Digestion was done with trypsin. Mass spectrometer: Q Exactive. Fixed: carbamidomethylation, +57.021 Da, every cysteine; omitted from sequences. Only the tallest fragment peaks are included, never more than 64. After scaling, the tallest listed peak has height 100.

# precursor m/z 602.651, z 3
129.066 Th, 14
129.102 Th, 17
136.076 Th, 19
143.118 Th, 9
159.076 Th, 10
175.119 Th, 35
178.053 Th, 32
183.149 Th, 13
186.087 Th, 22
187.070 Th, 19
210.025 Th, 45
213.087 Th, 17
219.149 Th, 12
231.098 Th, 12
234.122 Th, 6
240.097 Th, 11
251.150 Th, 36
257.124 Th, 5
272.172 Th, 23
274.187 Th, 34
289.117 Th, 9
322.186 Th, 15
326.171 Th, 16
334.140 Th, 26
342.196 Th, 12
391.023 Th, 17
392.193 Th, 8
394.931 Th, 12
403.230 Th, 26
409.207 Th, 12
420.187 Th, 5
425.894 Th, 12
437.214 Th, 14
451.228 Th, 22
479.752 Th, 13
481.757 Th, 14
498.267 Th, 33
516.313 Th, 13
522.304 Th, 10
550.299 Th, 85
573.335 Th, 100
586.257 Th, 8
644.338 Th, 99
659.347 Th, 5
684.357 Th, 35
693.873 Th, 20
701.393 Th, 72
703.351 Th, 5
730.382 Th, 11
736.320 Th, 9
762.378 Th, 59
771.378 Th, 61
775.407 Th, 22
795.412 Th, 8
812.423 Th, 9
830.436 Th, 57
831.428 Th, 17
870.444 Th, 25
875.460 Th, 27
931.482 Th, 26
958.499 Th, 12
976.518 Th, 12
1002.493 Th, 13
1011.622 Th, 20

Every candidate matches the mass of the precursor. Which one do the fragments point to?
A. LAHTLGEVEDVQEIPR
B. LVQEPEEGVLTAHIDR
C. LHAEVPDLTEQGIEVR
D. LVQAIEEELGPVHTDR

Best fit: C
Matched b and y ions: 3 for A, 2 for B, 15 for C and 1 for D.

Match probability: 0.99
Assigned peaks: y1 at 175.119, int QG at 186.087, int PD at 213.087, int TE at 231.098, b2 at 251.150, y2 at 274.187, b3 at 322.186, int EVP at 326.171, y6-H2O²⁺ at 342.196, y3 at 403.230, int HAEV at 437.214, b4 at 451.228, b9-H2O²⁺ at 479.752, y4 at 516.313, a5 at 522.304, b5 at 550.299, y5 at 573.335, y6 at 701.393, b7 at 762.378, y7-H2O at 812.423, y7 at 830.436, b8 at 875.460, y8 at 931.482, b9-H2O at 958.499, b9 at 976.518